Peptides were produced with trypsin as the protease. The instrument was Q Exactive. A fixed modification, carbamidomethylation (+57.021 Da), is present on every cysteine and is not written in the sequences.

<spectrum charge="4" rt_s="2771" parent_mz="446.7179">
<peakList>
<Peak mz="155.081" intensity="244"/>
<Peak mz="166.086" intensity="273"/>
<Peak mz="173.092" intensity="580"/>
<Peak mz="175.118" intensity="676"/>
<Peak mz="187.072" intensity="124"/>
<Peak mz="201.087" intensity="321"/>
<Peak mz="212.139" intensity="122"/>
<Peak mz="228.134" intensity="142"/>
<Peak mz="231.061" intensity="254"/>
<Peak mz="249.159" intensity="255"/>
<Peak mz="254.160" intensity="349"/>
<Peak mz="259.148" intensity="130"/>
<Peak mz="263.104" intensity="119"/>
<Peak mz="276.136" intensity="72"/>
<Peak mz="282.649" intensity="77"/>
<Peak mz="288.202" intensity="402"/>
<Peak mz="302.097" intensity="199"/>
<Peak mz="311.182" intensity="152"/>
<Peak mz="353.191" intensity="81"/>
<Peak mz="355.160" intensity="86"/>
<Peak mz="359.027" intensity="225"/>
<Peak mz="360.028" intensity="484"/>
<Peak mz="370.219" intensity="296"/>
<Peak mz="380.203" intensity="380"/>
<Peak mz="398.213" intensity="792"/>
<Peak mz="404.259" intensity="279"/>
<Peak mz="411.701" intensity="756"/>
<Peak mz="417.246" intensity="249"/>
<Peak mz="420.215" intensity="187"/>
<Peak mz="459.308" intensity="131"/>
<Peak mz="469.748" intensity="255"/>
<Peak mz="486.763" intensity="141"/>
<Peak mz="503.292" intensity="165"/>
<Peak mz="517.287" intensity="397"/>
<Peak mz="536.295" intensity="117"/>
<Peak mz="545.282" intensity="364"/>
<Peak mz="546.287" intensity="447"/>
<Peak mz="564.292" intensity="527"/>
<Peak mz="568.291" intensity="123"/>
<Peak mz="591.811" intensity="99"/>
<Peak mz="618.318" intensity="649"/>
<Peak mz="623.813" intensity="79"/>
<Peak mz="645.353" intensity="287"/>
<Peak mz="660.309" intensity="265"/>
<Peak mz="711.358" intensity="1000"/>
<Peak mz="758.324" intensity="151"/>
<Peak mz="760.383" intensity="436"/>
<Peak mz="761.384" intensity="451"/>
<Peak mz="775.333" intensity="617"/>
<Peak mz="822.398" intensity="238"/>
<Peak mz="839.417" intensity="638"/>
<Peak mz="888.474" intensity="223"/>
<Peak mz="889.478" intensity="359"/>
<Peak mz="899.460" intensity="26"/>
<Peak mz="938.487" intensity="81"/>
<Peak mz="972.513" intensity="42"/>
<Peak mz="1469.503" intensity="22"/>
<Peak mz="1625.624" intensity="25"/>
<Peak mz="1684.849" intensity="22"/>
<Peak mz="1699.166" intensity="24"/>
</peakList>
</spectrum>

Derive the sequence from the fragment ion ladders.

The precursor m/z of 446.7179 at charge 4+ translates to a neutral mass of 1782.842 Da.

For the y series, read from the C-terminus and start from water plus a proton (19.018):
y1 175.118: +156.100 = R
y3 404.259: +229.141 = a gap that may be K + T (this step gives no order)
y4 564.292: +160.033 = C(+57.02)
y5 711.358: +147.066 = F
y6 839.417: +128.059 = Q
y7 938.487: +99.070 = V
Spacing between the final y ion and MH+: 845.36 = an unresolved gap

b series, reading in from the N-terminus, initial value a proton (1.007):
b2 254.160: +253.153 = a gap that may be P + R (this step gives no order)
b3 311.182: +57.022 = G
b4 398.213: +87.031 = S
b5 545.282: +147.069 = F
b6 660.309: +115.027 = D
b7 775.333: +115.024 = D

Given the precursor mass, the b ion at 775.333 and the y ion at 938.487 break bonds that are 71.04 apart: A

Partial sequence: (253.153 Da)GSFDDAVQFC(229.141 Da)R.

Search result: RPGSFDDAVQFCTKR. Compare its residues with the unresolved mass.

The gap of 253.153 is RP, calculated 253.154.
The gap of 229.141 is TK, calculated 229.143.
Its calculated mass is 1782.847 Da, and the precursor gives 1782.842.

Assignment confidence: high, 99%
Peak labels:
155.081 → int PG
175.118 → y(1)
187.072 → int DA
228.134 → int VQ
231.061 → int DD
254.160 → b(2)
263.104 → int FD
276.136 → int QF
282.649 → y(4)++
302.097 → int DDA
311.182 → b(3)
370.219 → a(4)
380.203 → b(4)-H2O
398.213 → b(4)
404.259 → y(3)
411.701 → y(6)-NH3++
420.215 → y(6)++
469.748 → y(7)++
517.287 → a(5)
545.282 → b(5)
564.292 → y(4)
660.309 → b(6)
711.358 → y(5)
775.333 → b(7)
822.398 → y(6)-NH3
839.417 → y(6)
938.487 → y(7)
Likely also present: AEVM[+15.9949]KDVEELR (3+), giving b(2) 201.087, y(2) 288.202, y(3) 417.246, y(4) 546.287, y(5) 645.353, y(6) 760.383, y(7) 888.474